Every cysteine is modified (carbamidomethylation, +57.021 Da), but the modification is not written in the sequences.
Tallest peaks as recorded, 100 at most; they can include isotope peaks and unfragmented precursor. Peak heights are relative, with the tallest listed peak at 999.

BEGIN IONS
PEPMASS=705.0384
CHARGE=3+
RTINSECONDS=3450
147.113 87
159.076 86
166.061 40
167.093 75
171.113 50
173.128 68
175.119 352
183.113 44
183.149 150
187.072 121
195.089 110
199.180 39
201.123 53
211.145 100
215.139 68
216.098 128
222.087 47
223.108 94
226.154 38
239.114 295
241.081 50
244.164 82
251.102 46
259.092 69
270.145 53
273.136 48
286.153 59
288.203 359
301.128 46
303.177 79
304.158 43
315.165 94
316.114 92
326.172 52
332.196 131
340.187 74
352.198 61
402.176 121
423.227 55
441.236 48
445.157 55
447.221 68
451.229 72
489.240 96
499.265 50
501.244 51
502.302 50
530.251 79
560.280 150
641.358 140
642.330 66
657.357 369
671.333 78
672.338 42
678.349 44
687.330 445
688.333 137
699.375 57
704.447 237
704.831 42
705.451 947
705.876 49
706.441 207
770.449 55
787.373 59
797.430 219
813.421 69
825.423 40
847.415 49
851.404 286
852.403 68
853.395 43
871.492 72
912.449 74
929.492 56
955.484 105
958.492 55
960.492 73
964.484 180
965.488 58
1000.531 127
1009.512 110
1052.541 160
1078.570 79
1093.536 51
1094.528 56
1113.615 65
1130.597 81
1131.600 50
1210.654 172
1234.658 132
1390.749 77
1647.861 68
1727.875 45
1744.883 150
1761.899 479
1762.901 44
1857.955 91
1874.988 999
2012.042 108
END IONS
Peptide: THLNQERPKPDYFNVVR (confident)
Mods: none
Molecular formula: C94H145N29O27
Calculated monoisotopic mass: 2112.0865 Da
Error: +3.3 ppm
Explained intensity: 28%
Bond coverage: 10 of 16
From protein: NADH dehydrogenase [ubiquinone] 1 alpha subcomplex subunit 8 (G4VIB9)
Taxon: Schistosoma mansoni
Neutral mass: 2112.093 Da
Stretches of unproven order: Q5-E6, P8-K9, Y12-V16
Marked peaks:
| m/z | ion |
|---|---|
| 175.119 | y1 |
| 239.114 | b2 |
| 352.198 | b3 |
| 797.430 | y6 |
| 912.449 | y7 |
| 929.492 | y15-NH3++ |
| 958.492 | b8-H2O |
| 1009.512 | y8 |
| 1234.658 | y10 |
| 1390.749 | y11 |
| 1647.861 | y13 |
| 1744.883 | y14-NH3 |
| 1761.899 | y14 |
| 1762.901 | y14 isotope |
| 1857.955 | y15-NH3 |
| 1874.988 | y15 |
| 2012.042 | y16 |

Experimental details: The sample is from Schistosoma mansoni. Cleaved with trypsin.